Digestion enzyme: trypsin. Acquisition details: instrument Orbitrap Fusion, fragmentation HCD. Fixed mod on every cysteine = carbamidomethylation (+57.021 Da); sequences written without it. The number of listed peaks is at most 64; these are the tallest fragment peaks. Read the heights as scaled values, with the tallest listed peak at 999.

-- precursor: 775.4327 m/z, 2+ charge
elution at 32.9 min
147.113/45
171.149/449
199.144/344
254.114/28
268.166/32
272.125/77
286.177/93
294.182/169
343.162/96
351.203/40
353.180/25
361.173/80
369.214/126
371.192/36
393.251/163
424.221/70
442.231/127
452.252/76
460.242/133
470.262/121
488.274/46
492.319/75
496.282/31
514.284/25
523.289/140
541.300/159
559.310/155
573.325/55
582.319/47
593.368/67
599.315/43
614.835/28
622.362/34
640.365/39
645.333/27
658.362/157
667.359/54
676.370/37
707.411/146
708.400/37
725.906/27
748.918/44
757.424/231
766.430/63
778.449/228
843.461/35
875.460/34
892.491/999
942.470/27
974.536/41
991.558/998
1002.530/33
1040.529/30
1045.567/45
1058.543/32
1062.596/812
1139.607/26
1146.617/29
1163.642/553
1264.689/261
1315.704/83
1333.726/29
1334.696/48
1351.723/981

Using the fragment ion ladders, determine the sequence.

Precursor record: m/z 775.4327 | charge 2+ | neutral mass 1548.851 Da.

The y ions, taken from the C-terminus, build up from water plus a proton (19.018):
y1 147.113: +128.095 = K
y2 294.182: +147.069 = F
y3 393.251: +99.069 = V
y4 492.319: +99.068 = V
y5 593.368: +101.049 = T
y6 707.411: +114.043 = N
y7 778.449: +71.038 = A
y8 892.491: +114.042 = N
y9 991.558: +99.067 = V
y10 1062.596: +71.038 = A
y11 1163.642: +101.046 = T
y12 1264.689: +101.047 = T
y13 1351.723: +87.034 = S
The last y ion falls 198.14 short of MH+, which corresponds to perhaps V + V

b series (read from the N-terminus; start 1.007, a proton):
b2 199.144: +198.137 = perhaps V + V
b3 286.177: +87.033 = S
b5 488.274: +202.097 = a gap that could be A + M, or T + T
b6 559.310: +71.036 = A
b 843.461: +284.151 = a gap that could be Q + R
b 1058.543: +215.082 = a gap that could be N + T, or Q + S

Together the steps give {198.137}STTAVNANTVVFK, with each open stretch written as its mass.

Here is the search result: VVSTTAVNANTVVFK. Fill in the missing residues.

Gap 198.137 -> VV (198.137)
The whole peptide comes to 1548.851 Da, against 1548.851 measured.

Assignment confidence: 99%
Ions assigned:
147.11 → y1
171.15 → a2
199.14 → b2
268.17 → b3-H2O
286.18 → b3
294.18 → y2
361.17 → internal-STTA
369.21 → b4-H2O
393.25 → y3
470.26 → b5-H2O
488.27 → b5
492.32 → y4
496.28 → y9++
523.29 → y10-NH3++
541.30 → b6-H2O
559.31 → b6
573.33 → y11-H2O++
582.32 → y11++
593.37 → y5
640.37 → b7-H2O
667.36 → y13-H2O++
676.37 → y13++
707.41 → y6
725.91 → y14++
766.43 → prec-H2O++
778.45 → y7
843.46 → b9
875.46 → y8-NH3
892.49 → y8
974.54 → y9-NH3
991.56 → y9
1040.53 → b11-H2O
1045.57 → y10-NH3
1058.54 → b11
1062.60 → y10
1139.61 → b12-H2O
1146.62 → y11-NH3
1163.64 → y11
1264.69 → y12
1333.73 → y13-H2O
1334.70 → y13-NH3
1351.72 → y13